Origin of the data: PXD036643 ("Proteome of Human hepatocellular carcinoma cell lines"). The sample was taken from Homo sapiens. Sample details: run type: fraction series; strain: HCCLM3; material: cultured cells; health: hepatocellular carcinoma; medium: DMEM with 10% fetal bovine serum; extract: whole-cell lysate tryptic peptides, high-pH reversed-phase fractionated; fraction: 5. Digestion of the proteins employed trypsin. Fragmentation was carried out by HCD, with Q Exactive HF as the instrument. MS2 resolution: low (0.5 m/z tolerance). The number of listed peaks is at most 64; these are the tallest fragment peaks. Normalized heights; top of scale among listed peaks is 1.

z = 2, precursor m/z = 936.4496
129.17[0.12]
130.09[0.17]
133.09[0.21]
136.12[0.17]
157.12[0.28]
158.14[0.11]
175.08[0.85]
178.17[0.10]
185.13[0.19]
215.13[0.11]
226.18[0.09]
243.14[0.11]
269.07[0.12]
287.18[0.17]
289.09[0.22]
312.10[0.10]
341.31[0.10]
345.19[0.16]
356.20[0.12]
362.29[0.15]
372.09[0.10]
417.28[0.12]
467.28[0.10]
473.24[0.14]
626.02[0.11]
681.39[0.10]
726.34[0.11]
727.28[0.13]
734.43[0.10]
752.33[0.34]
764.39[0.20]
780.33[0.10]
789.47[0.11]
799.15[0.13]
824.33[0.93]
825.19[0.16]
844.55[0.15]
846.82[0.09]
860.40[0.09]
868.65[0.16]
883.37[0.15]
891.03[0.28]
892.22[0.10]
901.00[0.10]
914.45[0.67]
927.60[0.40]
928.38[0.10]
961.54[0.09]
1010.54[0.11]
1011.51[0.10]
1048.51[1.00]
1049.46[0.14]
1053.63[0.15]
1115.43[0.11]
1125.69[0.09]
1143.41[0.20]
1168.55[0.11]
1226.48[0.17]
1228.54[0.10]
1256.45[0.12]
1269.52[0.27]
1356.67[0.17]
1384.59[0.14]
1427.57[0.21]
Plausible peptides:
  ALC[Carbamidomethyl]QITDSTMLQAIER and a sodium ion in place of a proton (+21.982 Da), position not fixed by the fragments | very likely
Protein: Coatomer subunit gamma-1 (COPG1, Q9Y678)
Residues: 127-142
Species: Homo sapiens
Precursor neutral mass: 1870.885 Da
Peaks accounted for: {"157.12": "a2 or y1-H2O", "175.08": "y1", "185.13": "b2", "345.19": "b3", "417.28": "y3", "473.24": "b4", "764.39": "y13++", "824.33": "b7", "825.19": "b7 isotope", "844.55": "y14++", "860.40": "y7", "883.37": "a8", "901.00": "y15++", "927.60": "prec-H2O++", "961.54": "y8", "1048.51": "y9", "1049.46": "y9 isotope", "1115.43": "a10", "1143.41": "b10", "1228.54": "a11", "1256.45": "b11", "1269.52": "y11-NH3", "1384.59": "b12"}